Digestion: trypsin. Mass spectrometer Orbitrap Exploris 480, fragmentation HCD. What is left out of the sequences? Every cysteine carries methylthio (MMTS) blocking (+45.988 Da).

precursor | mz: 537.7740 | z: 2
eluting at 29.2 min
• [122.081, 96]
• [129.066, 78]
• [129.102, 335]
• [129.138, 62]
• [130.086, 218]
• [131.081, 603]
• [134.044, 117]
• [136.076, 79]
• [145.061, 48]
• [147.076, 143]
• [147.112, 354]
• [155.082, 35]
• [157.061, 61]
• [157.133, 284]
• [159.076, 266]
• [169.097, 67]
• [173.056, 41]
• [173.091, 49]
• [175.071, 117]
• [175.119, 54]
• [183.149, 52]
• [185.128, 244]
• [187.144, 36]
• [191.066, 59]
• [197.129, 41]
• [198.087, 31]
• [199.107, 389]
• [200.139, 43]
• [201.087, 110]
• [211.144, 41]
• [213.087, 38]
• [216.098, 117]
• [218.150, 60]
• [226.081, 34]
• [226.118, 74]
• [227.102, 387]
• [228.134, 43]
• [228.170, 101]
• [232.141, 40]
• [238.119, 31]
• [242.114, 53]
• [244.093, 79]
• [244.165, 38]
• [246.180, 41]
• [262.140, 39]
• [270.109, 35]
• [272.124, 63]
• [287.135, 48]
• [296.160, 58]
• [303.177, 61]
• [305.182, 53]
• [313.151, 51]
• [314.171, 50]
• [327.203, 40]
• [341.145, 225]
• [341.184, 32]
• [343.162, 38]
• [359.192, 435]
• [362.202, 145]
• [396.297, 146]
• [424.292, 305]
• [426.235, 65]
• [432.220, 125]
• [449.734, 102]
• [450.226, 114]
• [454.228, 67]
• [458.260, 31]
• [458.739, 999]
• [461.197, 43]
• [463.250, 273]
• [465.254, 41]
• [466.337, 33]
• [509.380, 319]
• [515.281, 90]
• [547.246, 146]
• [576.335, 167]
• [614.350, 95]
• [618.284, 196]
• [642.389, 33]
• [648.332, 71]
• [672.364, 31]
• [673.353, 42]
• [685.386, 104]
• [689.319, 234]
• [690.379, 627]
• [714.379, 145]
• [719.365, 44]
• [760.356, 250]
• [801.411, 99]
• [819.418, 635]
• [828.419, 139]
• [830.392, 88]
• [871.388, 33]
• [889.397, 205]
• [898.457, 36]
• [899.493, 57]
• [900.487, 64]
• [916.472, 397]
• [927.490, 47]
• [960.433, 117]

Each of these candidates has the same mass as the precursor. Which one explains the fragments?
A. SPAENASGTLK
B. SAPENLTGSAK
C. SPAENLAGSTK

B.

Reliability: near certain, 99%
Fragment assignments: {"458.739": "y9++", "819.418": "y8+", "690.379": "y7+", "131.081": "a2+", "359.192": "internal LTGS", "916.472": "y9+", "147.112": "y1+", "129.102": "y1-H2O+", "463.250": "y5+", "159.076": "b2+", "341.145": "internal PEN", "130.086": "y1-NH3+", "576.335": "y6+", "362.202": "y4+", "216.098": "internal GSA", "450.226": "y9-NH3++", "449.734": "y9-H2O++", "801.411": "y8-H2O+", "454.228": "internal PENL", "218.150": "y2+", "305.182": "y3+", "200.139": "y2-H2O+", "228.134": "a3+", "673.353": "y7-NH3+", "898.457": "y9-H2O+", "672.364": "y7-H2O+", "238.119": "b3-H2O+", "198.087": "internal GSA-H2O"}